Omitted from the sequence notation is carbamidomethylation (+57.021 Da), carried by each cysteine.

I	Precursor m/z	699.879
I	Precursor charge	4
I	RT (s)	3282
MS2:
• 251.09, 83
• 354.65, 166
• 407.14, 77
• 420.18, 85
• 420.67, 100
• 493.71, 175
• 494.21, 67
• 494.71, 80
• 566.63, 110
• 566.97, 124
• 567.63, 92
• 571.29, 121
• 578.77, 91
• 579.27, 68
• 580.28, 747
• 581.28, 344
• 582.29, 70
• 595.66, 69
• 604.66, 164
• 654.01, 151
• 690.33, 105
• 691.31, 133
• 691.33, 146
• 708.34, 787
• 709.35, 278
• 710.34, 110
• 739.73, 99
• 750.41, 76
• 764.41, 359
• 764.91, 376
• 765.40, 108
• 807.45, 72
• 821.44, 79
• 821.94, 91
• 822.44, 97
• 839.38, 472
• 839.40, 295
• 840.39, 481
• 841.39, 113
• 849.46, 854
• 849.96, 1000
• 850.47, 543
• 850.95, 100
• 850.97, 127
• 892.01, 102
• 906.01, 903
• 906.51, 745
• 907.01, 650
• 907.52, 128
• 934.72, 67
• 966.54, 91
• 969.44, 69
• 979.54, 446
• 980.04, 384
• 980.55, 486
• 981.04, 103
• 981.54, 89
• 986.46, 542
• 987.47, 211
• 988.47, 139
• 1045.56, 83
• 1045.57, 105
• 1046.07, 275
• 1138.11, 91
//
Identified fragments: [(849.96, "b16++"), (906.01, "b17++"), (708.34, "y7+"), (580.28, "y6+"), (986.46, "y9+"), (839.38, "y8+"), (979.54, "b18++"), (764.91, "b14++"), (581.28, "y6+ 13C"), (709.35, "y7+ 13C"), (987.47, "y9+ 13C"), (493.71, "y9++"), (354.65, "y7++"), (691.33, "y7-NH3+"), (566.97, "b16+++"), (1045.57, "b19++"), (690.33, "y7-H2O+ or b13-NH3++"), (739.73, "b20+++"), (1138.11, "b21++"), (578.77, "y11++"), (420.18, "y8++"), (969.44, "y9-NH3+")]
Top hit: VKEVKNGRLAMLGMLGLFMQGFATGK
Probability correct: 90%
Runners-up: n/a
Mods: none; Chemical formula: C125H210N34O32S3; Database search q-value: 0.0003

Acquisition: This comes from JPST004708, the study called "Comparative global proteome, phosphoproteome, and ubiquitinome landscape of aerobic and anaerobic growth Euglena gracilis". This sample is of Euglena gracilis origin. Sample conditions: strain: NIES-48; material: cells; treatment: aerobic; medium: nitrogen-free modified Cramer-Myers medium pH 3.5; extract: K-epsilon-GG ubiquitin remnant peptide enrichment; method: timsTOF HT, 60 min gradient, DDA. Peptides were produced with trypsin as the protease. Fragment m/z values are accurate only to about 0.5.